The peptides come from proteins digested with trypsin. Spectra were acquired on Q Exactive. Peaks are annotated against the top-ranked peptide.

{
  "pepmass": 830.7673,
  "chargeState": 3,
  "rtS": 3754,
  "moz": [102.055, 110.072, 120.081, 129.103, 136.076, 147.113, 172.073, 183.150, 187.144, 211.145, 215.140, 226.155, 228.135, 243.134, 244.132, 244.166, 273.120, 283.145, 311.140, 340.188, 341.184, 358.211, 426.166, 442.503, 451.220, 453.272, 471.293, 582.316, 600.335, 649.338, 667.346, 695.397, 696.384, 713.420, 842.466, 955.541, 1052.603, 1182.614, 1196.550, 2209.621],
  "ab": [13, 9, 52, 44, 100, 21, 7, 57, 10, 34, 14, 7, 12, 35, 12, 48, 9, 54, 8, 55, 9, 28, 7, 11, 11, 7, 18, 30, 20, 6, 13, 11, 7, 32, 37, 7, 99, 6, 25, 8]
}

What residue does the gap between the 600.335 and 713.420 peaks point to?
The spacing of 113.085 matches leucine or isoleucine (L/I), whose residue mass is 113.084.

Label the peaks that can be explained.
102.055 is Imm-E, 120.081 is Imm-F, 129.103 is y1-H2O, 136.076 is Imm-Y, 147.113 is y1, 172.073 is internal GN, 183.150 is internal PL-CO, 211.145 is internal PL, 215.140 is internal LE-CO, 226.155 is y2-H2O, 228.135 is internal NL, 243.134 is internal LE, 244.132 is internal DK, 244.166 is y2, 273.120 is internal TGN, 283.145 is a2, 311.140 is b2, 340.188 is internal LEP, 341.184 is y3-NH3, 358.211 is y3, 426.166 is b3, 453.272 is internal LEPL, 471.293 is y4, 582.316 is internal PLEIE, 600.335 is y5, 649.338 is b5-H2O, 667.346 is b5, 695.397 is internal PLEIEL, 696.384 is y6-NH3, 713.420 is y6, 842.466 is y7, 955.541 is y8, 1052.603 is y9, 1196.550 is b10

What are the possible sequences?
YFDKIQETGNLEPLEIELNPK (prob. 0.99)

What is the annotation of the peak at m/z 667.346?
The signal at m/z 667.346 is annotated b5: the first 5 residues (YFDKI), charge 1+.

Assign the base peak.
m/z 136.076 corresponds to Imm-Y, i.e. the immonium ion of tyrosine.